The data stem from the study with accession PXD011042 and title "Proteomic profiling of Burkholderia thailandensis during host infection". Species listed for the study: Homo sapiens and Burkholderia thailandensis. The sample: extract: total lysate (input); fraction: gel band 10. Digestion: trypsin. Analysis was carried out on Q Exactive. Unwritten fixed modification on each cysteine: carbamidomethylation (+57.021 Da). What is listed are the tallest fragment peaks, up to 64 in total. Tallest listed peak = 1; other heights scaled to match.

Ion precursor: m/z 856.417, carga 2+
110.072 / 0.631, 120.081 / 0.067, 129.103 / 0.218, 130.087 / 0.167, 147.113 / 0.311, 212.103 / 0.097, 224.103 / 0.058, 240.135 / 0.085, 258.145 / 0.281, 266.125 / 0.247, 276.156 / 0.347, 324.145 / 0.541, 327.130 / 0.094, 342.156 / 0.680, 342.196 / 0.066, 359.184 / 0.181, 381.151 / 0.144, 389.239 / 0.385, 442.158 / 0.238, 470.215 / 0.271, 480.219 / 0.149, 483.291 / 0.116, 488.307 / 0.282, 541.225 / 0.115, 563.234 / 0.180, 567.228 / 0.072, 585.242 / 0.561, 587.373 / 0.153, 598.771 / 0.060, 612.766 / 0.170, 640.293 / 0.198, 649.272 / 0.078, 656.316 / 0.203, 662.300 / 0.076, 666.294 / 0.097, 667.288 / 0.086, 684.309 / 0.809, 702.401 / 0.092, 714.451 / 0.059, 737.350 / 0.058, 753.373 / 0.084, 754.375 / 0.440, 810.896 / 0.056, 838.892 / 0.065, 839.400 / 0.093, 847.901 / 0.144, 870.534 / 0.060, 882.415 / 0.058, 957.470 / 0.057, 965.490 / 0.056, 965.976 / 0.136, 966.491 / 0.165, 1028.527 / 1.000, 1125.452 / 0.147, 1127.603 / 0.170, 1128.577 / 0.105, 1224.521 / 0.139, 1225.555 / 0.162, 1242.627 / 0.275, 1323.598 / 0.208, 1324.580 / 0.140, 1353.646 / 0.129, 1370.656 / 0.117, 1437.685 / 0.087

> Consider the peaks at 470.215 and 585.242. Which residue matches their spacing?
The spacing comes out at 115.027. That corresponds to aspartate (D), residue mass 115.027.

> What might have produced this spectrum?
1) GFHQDVPNDDVVIEK (confident, 99%)

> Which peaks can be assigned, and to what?
110.072 imm. H, 120.081 imm. F, 129.103 y1-18, 130.087 y1-17, 147.113 y1, 212.103 internal PN, 258.145 y2-18, 266.125 internal HQ, 276.156 y2, 324.145 b3-18, 327.130 internal PND, 342.156 b3, 381.151 internal HQD, 389.239 y3, 442.158 internal PNDD, 470.215 b4, 480.219 internal HQDV, 488.307 y4, 541.225 internal PNDDV, 563.234 b10^2, 567.228 b5-18, 585.242 b5, 587.373 y5, 612.766 b11^2, 640.293 internal PNDDVV, 656.316 a6, 662.300 b12^2, 666.294 b6-18, 667.288 b6-17, 684.309 b6, 702.401 y6, 754.375 y13^2, 847.901 precursor-17^2, 1028.527 y9, 1125.452 b10, 1127.603 y10, 1224.521 b11, 1242.627 y11, 1323.598 b12, 1353.646 y12-17